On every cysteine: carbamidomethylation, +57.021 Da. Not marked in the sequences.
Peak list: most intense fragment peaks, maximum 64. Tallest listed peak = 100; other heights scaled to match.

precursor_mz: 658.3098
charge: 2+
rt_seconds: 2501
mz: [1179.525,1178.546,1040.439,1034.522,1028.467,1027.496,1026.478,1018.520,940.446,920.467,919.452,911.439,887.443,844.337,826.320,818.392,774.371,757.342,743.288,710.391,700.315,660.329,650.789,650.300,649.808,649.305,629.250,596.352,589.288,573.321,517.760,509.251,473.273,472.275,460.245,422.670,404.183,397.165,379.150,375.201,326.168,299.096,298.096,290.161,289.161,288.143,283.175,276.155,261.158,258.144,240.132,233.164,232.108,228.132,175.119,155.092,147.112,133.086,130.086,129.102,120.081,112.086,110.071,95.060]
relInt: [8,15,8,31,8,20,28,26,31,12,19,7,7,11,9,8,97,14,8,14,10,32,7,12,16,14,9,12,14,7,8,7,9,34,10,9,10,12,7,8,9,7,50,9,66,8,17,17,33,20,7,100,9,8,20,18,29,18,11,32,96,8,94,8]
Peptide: HCVTMNTPVEK, 0.99
Mods: only the fixed ones
Formula: C54H90N16O18S2
Precursor mass error: -0.8 ppm
Intensity explained: 35%
Bond coverage: 8 of 10
Protein's organism: Homo sapiens
Peak labels: 110.071 [imm. H], 129.102 [y1-H2O], 130.086 [y1-NH3], 147.112 [y1], 258.144 [y2-H2O], 276.155 [y2], 298.096 [b2], 326.168 [int PVE], 379.150 [b3-H2O], 397.165 [b3], 422.670 [b7^2], 472.275 [y4], 573.321 [y5], 629.250 [b5], 649.305 [precursor-H2O^2], 649.808 [precursor-H2O^2 isotope], 743.288 [b6], 826.320 [b7-H2O], 844.337 [b7], 919.452 [y8], 1018.520 [y9], 1178.546 [y10]

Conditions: The sample was obtained from Homo sapiens. Sample details: strain: K562; treatment: none (nuclear proteome); extract: nuclear extract, FASP digest; method: label-free, UPS2 spike-in. The spectra were recorded with HCD fragmentation.